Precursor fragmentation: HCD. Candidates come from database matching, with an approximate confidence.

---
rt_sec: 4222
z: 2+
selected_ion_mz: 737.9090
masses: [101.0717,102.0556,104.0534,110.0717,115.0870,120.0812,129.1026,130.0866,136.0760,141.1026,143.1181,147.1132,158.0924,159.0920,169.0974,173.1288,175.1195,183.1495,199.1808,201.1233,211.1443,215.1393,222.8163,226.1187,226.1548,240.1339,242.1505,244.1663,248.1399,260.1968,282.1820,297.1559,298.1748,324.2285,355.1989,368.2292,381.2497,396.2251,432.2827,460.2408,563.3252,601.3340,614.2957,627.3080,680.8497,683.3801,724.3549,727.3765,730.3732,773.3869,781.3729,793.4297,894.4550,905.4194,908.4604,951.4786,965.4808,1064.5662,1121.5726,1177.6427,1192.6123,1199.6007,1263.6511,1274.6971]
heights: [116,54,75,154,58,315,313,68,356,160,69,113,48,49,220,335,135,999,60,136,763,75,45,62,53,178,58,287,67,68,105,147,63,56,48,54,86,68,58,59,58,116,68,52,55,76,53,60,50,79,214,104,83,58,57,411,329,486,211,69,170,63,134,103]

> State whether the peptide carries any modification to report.
None to report.

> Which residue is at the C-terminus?
K, that is, lysine.

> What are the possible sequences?
SIPIIGLGTYSEPK - 99%

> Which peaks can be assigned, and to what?
y_1+ +K	147.1132
y_2+ +P	244.1663
y_4+ +SE	460.2408
y_6+ +TY	724.3549
y_7+ +G	781.3729
y_8+ +L	894.4550
y_9+ +G	951.4786
y_10+ +I	1064.5662
y_11+ +I	1177.6427
y_12+ +P	1274.6971
b_2+ +SI	201.1233
b_3+ +P	298.1748
y_1-H2O+	129.1026
y_1-NH3+	130.0866
y_2-H2O+	226.1548
y_3-H2O+	355.1989
a_2+	173.1288
int. IPI	324.2285
int. PIIG	381.2497
E immonium	102.0556
Y immonium	136.0760

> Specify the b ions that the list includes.
b2 and b3.